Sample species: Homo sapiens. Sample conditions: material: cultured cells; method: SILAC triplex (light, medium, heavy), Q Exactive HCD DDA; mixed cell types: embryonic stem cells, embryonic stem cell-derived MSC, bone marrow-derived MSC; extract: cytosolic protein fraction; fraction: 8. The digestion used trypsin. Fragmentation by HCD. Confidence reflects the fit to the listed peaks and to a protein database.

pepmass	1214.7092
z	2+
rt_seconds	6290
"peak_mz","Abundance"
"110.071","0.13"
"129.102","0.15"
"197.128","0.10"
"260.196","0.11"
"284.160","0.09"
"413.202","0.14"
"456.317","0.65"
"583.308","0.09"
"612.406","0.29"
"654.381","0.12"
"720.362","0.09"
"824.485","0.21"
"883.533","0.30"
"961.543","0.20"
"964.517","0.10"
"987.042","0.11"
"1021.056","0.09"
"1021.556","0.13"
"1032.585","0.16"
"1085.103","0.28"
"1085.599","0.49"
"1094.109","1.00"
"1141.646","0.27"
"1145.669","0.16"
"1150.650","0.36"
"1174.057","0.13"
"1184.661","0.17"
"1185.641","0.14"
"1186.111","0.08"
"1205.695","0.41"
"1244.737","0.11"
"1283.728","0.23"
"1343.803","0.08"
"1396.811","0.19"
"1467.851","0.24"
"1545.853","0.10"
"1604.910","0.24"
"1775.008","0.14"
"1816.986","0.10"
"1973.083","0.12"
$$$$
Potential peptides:
1) KLPSVEGLHAIVVSDRDGVPVIK (90%)
Chemical formula: C109H186N30O32
Calculated monoisotopic mass: 2427.3849 Da
Precursor mass error: +7.8 ppm
Bond coverage: 14 of 22
Protein: Ragulator complex protein LAMTOR3 (LAMTOR3, Q9UHA4)
Location: 12-34
Protein's organism: Homo sapiens
Order not shown by the fragments: P3-E6, G7-L8, S14-D15, R16-D17, G18-V19, P20-V21
Fragment matches: 110.071 immonium H, 129.102 y1-H2O, 197.128 internal VP, 260.196 y2, 284.160 internal PSV, 413.202 internal PSVE, 456.317 y4, 583.308 internal PSVEGL, 612.406 y6, 654.381 b6, 824.485 b8, 883.533 y8, 961.543 b9, 987.042 b19++, 1032.585 b10, 1085.103 b21++, 1085.599 y10, 1094.109 y21++, 1141.646 b22++, 1145.669 b11, 1150.650 y22++, 1184.661 y11, 1205.695 precursor-H2O++, 1244.737 b12, 1283.728 y12, 1343.803 b13, 1396.811 y13, 1467.851 y14, 1545.853 b15, 1604.910 y15, 1775.008 y17, 1816.986 b17, 1973.083 b19